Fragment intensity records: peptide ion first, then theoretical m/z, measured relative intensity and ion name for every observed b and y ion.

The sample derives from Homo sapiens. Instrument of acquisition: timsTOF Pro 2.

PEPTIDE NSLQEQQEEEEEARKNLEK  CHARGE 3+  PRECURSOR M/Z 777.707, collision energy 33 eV
315.166;21 "b3"
443.225;21 "b4"
572.267;33 "b5"
631.377;29 "y5"
687.847;37 "y11++"
700.326;26 "b6"
787.478;13 "y6"
816.397;34 "y13++"
828.385;14 "b7"
880.427;45 "y14++"
944.948;53 "y15++"
971.940;22 "b16++"
1008.977;100 "y16++"
1065.519;72 "y17++"
1109.035;15 "y18++"
1116.601;27 "y9"
1374.686;5 "y11"

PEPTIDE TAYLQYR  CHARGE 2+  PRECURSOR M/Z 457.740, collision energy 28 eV
336.155;5 "b3"
338.182;13 "y2"
449.239;4 "b4"
466.241;19 "y3"
579.325;23 "y4"
742.388;100 "y5"
813.425;26 "y6"

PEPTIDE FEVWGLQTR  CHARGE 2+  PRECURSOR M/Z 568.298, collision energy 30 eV
277.118;43 "b2"
376.187;34 "b3"
404.225;8 "y3"
517.309;40 "y4"
562.266;22 "b4"
574.331;58 "y5"
760.410;100 "y6"
859.478;10 "y7"
988.521;59 "y8"

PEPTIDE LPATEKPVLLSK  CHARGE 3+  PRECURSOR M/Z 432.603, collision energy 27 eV
211.144;23 "b2"
234.145;29 "y2"
282.181;31 "b3"
328.721;24 "y6++"
347.229;21 "y3"
392.768;19 "y7++"
460.313;43 "y4"
507.813;42 "y9++"
543.332;100 "y10++"
559.381;24 "y5"
591.858;44 "y11++"
640.366;27 "b6"
656.434;84 "y6"
737.419;10 "b7"
784.529;43 "y7"
836.488;9 "b8"
913.572;33 "y8"
949.572;18 "b9"
1014.619;5 "y9"
1085.656;8 "y10"

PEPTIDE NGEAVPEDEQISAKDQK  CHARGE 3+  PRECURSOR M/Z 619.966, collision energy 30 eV
275.171;17 "y2"
301.114;19 "b3"
372.151;16 "b4"
390.198;11 "y3"
471.220;16 "b5"
518.293;3 "y4"
523.777;24 "y9++"
581.291;14 "y10++"
589.330;14 "y5"
645.812;23 "y11++"
676.362;19 "y6"
694.339;100 "y12++"
743.873;29 "y13++"
779.391;41 "y14++"
789.446;12 "y7"
812.342;9 "b8"
843.913;22 "y15++"
872.423;14 "y16++"
917.505;10 "y8"
1046.548;5 "y9"
1161.575;5 "y10"
1290.617;12 "y11"

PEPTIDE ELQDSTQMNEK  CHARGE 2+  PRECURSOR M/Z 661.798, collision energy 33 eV
243.134;15 "b2"
276.155;33 "y2"
371.193;50 "b3"
390.198;78 "y3"
486.219;28 "b4"
521.239;45 "y4"
573.251;43 "b5"
649.297;67 "y5"
674.299;14 "b6"
750.345;56 "y6"
802.358;24 "b7"
837.377;98 "y7"
933.398;37 "b8"
952.404;100 "y8"
1047.441;15 "b9"
1080.463;62 "y9"
1176.484;6 "b10"
1193.547;28 "y10"

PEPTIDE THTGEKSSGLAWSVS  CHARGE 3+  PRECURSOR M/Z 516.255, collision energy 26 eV
397.183;69 "b4"
511.269;100 "y10++"
662.351;48 "y6"
671.823;65 "b13++"
719.372;33 "y7"
721.357;70 "b14++"
723.355;43 "y14++"
741.353;54 "b7"
806.404;48 "y8"
828.385;91 "b8"
893.436;60 "y9"

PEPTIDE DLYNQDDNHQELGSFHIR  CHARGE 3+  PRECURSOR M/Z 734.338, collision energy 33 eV
330.185;46 "y5++"
392.182;86 "b3"
415.238;34 "y7++"
506.225;17 "b4"
572.330;30 "y4"
612.318;35 "y10++"
634.283;35 "b5"
659.362;31 "y5"
669.339;41 "y11++"
716.384;26 "y6"
726.853;53 "y12++"
771.826;41 "b13++"
784.366;46 "y13++"
829.468;57 "y7"
848.395;100 "y14++"
864.337;43 "b7"
888.877;58 "b15++"
905.417;72 "y15++"
957.406;15 "b16++"
958.510;38 "y8"
986.948;74 "y16++"
1086.569;35 "y9"
1223.628;34 "y10"
1542.646;21 "b13"

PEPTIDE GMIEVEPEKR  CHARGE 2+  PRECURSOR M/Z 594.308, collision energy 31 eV
302.153;26 "b3"
303.214;43 "y2"
431.196;32 "b4"
529.309;69 "y4"
530.264;31 "b5"
658.352;100 "y5"
659.307;13 "b6"
756.360;21 "b7"
757.420;76 "y6"
885.402;28 "b8"
886.463;88 "y7"
999.547;46 "y8"

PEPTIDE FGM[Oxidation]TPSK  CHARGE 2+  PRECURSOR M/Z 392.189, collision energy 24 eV
234.145;15 "y2"
331.198;27 "y3"
352.133;7 "b3"
432.245;11 "y4"
453.180;11 "b4"
550.233;13 "b5"
579.281;23 "y5"
636.302;100 "y6"

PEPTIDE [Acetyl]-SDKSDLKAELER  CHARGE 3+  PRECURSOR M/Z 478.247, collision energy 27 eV
304.162;8 "y2"
309.166;6 "y5++"
373.172;7 "b3"
373.214;7 "y6++"
417.246;22 "y3"
429.756;11 "y7++"
444.227;8 "b8++"
460.204;13 "b4"
487.269;14 "y8++"
508.748;5 "b9++"
530.785;8 "y9++"
546.288;13 "y4"
565.290;9 "b10++"
575.231;34 "b5"
594.833;13 "y10++"
617.325;100 "y5"
629.812;8 "b11++"
652.346;9 "y11++"
688.315;1 "b6"
745.420;8 "y6"
816.410;3 "b7"
858.504;2 "y7"
1129.573;4 "b10"

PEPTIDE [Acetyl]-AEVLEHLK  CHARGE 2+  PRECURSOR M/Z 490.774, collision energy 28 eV
397.256;34 "y3"
455.250;19 "b4"
526.298;31 "y4"
584.293;8 "b5"
639.382;100 "y5"
721.352;7 "b6"
738.451;53 "y6"
834.436;15 "b7"

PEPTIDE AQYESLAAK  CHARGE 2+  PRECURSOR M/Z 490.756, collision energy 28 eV
200.103;2 "b2"
218.150;1 "y2"
289.187;10 "y3"
363.166;3 "b3"
402.271;4 "y4"
489.303;19 "y5"
492.209;1 "b4"
579.241;1 "b5"
618.346;28 "y6"
692.325;1 "b6"
763.362;1 "b7"
781.409;100 "y7"
834.399;1 "b8"
909.468;2 "y8"

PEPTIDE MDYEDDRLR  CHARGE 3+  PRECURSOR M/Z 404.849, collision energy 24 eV
222.656;16 "y3++"
247.075;16 "b2"
280.169;23 "y4++"
288.203;15 "y2"
337.683;9 "y5++"
402.204;8 "y6++"
444.304;12 "y3"
483.736;40 "y7++"
541.249;100 "y8++"
559.331;9 "y4"
674.358;4 "y5"
803.401;5 "y6"